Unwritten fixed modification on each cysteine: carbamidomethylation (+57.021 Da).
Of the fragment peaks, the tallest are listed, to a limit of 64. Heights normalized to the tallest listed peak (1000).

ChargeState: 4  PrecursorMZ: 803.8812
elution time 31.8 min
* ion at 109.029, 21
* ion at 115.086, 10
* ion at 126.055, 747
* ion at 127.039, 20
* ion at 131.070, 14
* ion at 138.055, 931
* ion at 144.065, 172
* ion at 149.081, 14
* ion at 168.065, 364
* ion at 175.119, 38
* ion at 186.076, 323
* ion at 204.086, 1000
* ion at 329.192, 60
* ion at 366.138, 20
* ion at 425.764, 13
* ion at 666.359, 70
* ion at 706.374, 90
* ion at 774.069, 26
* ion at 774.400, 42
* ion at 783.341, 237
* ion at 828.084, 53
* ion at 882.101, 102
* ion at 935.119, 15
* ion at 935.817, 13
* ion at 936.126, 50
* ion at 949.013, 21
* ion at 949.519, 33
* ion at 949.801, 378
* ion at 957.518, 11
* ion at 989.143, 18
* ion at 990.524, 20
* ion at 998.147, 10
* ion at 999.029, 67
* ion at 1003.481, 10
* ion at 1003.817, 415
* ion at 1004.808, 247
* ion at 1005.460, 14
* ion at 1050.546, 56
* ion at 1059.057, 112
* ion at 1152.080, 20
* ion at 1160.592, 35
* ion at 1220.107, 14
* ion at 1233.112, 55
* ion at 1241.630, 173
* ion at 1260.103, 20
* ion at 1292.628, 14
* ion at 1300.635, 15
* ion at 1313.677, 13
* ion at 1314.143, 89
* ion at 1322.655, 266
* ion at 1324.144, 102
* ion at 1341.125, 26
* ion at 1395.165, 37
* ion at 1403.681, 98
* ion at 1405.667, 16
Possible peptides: unassigned
Neutral mass: 3211.496 Da

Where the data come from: Sampled organism(s): Homo sapiens. Sample conditions: extract: RIME chromatin immunoprecipitation. Protease for the digest: trypsin. The peptide ions were fragmented by HCD; the mass spectrometer was Q Exactive.